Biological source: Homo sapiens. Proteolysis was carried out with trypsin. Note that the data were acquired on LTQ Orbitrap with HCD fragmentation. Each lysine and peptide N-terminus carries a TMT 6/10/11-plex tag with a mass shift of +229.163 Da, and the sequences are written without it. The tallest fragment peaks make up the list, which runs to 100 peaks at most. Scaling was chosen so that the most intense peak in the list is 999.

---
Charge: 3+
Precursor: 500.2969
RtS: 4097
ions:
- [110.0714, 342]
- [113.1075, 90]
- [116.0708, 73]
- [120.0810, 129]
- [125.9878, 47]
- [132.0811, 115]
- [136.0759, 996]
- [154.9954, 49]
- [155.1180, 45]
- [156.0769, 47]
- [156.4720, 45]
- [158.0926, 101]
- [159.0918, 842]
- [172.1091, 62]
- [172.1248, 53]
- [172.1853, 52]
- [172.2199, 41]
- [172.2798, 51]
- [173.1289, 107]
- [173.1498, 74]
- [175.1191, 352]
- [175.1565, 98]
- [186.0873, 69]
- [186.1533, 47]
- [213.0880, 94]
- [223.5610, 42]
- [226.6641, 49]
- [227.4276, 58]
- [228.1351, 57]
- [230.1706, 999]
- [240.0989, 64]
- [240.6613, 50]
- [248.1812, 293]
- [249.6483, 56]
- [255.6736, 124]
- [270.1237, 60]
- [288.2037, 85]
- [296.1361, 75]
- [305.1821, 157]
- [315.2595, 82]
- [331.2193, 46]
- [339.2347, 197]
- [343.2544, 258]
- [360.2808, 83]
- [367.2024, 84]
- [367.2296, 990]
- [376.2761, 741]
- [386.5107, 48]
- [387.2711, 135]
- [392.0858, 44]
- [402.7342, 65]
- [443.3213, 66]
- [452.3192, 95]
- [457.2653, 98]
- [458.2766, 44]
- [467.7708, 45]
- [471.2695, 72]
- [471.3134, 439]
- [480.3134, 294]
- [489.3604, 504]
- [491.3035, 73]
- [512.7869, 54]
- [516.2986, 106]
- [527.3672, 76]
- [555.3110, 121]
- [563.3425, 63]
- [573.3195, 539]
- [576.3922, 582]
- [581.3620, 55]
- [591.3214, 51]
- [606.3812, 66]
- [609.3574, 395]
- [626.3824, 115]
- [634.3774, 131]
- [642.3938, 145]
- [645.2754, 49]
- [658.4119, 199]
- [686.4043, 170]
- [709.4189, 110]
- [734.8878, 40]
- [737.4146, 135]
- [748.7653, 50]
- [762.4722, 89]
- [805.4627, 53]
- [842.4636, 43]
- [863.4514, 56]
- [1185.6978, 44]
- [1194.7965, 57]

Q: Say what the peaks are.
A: 376.2761 y1 +K, 489.3604 y2 +L, 576.3922 y3 +S, 762.4722 y4 +W, 367.2296 b1 +H, 480.3134 b2 +I, 240.6613 b2 2+, 609.3574 b3 +E, 305.1821 b3 2+, 737.4146 b4 +Q, 339.2347 a1, 452.3192 a2, 581.3620 a3, 709.4189 a4, 110.0714 H immonium, 159.0918 W immonium, 230.1706 intact tag

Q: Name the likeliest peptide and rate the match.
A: {"HIEQWSLK": "confident"}

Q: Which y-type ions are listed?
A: y1, y2, y3 and y4.

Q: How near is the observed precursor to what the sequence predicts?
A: -1.4 ppm, based on a calculated m/z of 500.2976.